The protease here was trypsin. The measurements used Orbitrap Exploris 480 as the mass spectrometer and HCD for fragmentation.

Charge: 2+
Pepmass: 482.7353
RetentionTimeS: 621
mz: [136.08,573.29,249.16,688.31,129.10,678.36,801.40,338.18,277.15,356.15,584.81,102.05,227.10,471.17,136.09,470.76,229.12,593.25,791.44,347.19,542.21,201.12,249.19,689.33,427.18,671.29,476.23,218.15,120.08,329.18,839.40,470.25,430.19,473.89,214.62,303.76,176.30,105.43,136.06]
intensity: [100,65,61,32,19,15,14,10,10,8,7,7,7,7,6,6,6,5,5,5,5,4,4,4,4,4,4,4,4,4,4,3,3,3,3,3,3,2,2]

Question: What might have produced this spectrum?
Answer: YLDPEEAK [near certain, 99%]

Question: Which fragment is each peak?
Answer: 102.05 Imm-E; 129.10 y(1)-H2O; 136.08 Imm-Y; 201.12 y(2)-NH3; 218.15 y(2); 227.10 int. PE; 229.12 int. LD; 249.16 a(2); 277.15 b(2); 329.18 y(3)-H2O; 347.19 y(3); 356.15 int. PEE; 427.18 int. PEEA; 471.17 int. DPEE; 476.23 y(4); 573.29 y(5); 671.29 y(6)-NH3; 688.31 y(6); 801.40 y(7)

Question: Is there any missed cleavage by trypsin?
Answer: Missed sites: 0.

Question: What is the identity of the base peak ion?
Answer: Ion: Imm-Y. m/z: 136.08. Corresponds to the immonium ion of tyrosine.

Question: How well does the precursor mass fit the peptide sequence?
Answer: The theoretical value, m/z 482.7347, yields a relative error of +1.2 ppm.